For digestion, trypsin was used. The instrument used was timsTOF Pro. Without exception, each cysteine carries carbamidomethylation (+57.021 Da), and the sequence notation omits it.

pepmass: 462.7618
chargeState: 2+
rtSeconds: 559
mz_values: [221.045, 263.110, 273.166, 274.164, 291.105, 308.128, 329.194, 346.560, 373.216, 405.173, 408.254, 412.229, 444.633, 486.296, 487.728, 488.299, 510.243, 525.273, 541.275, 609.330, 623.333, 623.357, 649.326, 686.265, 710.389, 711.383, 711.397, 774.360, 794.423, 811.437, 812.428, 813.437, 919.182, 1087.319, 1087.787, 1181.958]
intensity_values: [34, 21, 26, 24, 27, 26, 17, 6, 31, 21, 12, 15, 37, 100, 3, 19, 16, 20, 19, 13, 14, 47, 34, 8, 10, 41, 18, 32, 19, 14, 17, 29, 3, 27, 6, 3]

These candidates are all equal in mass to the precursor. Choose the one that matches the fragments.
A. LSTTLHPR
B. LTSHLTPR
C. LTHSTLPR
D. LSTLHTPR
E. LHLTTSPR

Result: B, LTSHLTPR. For the b and y ions, the match counts are 2 for A, 5 for B, 3 for C, 3 for D and 1 for E.

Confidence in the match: 99%
Peak assignments:
m/z 373.216: y3
m/z 486.296: y4
m/z 623.357: y5
m/z 710.389: y6
m/z 811.437: y7